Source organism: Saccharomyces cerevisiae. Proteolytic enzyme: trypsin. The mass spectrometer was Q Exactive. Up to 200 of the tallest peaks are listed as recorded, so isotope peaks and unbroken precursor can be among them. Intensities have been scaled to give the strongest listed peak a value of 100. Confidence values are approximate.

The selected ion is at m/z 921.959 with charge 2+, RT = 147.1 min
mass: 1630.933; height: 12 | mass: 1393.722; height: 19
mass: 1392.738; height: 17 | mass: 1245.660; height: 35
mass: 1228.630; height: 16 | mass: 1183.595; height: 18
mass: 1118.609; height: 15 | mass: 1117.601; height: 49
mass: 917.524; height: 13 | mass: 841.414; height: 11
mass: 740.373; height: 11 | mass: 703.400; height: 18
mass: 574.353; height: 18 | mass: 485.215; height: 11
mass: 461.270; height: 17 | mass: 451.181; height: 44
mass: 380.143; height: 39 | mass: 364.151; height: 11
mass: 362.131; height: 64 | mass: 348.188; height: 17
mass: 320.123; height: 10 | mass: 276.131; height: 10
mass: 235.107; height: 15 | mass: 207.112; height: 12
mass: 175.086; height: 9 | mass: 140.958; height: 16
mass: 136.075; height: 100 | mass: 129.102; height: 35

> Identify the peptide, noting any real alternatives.
DTYAFQAETIELLNSK
Assignment confidence: secure

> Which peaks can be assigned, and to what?
- 129.102: y1-H2O
- 136.075: imm Y
- 207.112: int YA-CO
- 235.107: int YA
- 276.131: int FQ
- 348.188: y3
- 362.131: b3-H2O
- 380.143: b3
- 451.181: b4
- 461.270: y4
- 574.353: y5
- 703.400: y6
- 917.524: y8
- 1117.601: y10
- 1118.609: y10 isotope
- 1228.630: y11-NH3
- 1245.660: y11
- 1392.738: y12

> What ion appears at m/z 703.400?
Ion: y6. m/z: 703.400. Corresponds to the last 6 residues (ELLNSK), charge 1+.

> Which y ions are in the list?
y3, y4, y5, y6, y8, y10, y11 and y12.

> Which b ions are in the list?
b3 and b4.

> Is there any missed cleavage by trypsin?
Missed sites: 0.